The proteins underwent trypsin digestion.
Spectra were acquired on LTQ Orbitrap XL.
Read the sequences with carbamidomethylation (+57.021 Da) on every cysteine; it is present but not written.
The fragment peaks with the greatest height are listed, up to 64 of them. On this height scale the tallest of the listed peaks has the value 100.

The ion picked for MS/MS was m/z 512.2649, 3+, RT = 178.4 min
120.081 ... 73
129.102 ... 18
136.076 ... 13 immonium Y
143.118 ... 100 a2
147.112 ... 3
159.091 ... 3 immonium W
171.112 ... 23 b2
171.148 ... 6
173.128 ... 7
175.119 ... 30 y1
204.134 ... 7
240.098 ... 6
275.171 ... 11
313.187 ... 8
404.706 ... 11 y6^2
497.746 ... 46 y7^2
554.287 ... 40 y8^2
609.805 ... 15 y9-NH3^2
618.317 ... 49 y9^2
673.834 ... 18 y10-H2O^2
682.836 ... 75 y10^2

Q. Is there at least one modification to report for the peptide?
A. No modification to report.

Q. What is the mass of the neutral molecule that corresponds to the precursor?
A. By the relation M = (m/z − 1.00728) × 3, M is 1533.773 Da.

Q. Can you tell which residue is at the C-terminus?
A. R (arginine).

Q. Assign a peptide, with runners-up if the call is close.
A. GLEQLWQAYRDR
Est. probability: 99%
Competing matches: none close